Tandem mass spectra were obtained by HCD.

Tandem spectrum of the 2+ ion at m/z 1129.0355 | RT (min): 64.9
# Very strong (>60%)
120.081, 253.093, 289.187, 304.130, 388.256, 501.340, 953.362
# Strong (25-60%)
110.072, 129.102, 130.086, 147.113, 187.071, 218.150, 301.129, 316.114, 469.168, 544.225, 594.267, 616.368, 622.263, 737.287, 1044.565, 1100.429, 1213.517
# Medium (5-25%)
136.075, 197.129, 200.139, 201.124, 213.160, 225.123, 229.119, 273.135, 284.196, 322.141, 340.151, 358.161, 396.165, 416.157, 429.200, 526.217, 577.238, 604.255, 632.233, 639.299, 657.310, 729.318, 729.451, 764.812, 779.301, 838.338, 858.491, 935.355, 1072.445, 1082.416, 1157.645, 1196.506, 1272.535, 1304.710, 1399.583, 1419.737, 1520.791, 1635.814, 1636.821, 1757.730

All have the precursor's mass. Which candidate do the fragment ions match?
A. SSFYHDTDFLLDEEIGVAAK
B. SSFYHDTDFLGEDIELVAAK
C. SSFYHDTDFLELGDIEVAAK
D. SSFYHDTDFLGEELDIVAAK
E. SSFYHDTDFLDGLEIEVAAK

Candidate D. Matched b and y fragment ions: 17 for A, 20 for B, 17 for C, 23 for D and 17 for E.

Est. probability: 0.99
Assigned peaks:
m/z 147.113: y1
m/z 218.150: y2
m/z 289.187: y3
m/z 388.256: y4
m/z 501.340: y5
m/z 616.368: y6
m/z 729.451: y7
m/z 858.491: y8
m/z 1044.565: y10
m/z 1157.645: y11
m/z 1304.710: y12
m/z 1419.737: y13
m/z 1520.791: y14
m/z 1635.814: y15
m/z 322.141: b3
m/z 622.263: b5
m/z 737.287: b6
m/z 838.338: b7
m/z 953.362: b8
m/z 1100.429: b9
m/z 1213.517: b10
m/z 1399.583: b12
m/z 764.812: b13++
m/z 129.102: y1-H2O
m/z 130.086: y1-NH3
m/z 200.139: y2-H2O
m/z 201.124: y2-NH3
m/z 304.130: b3-H2O
m/z 604.255: b5-H2O
m/z 935.355: b8-H2O
m/z 1082.416: b9-H2O
m/z 594.267: a5
m/z 1072.445: a9
m/z 187.071: int GE
m/z 213.160: int IV
m/z 229.119: int LD
m/z 253.093: int HD
m/z 273.135: int YH-CO
m/z 284.196: int IVA
m/z 301.129: int YH
m/z 316.114: int GEE
m/z 340.151: int ELD-H2O
m/z 358.161: int ELD
m/z 416.157: int YHD
m/z 429.200: int LGEE
m/z 469.168: int HDTD
m/z 110.072: H immonium
m/z 120.081: F immonium
m/z 136.075: Y immonium
m/z 1636.821: y15 iso1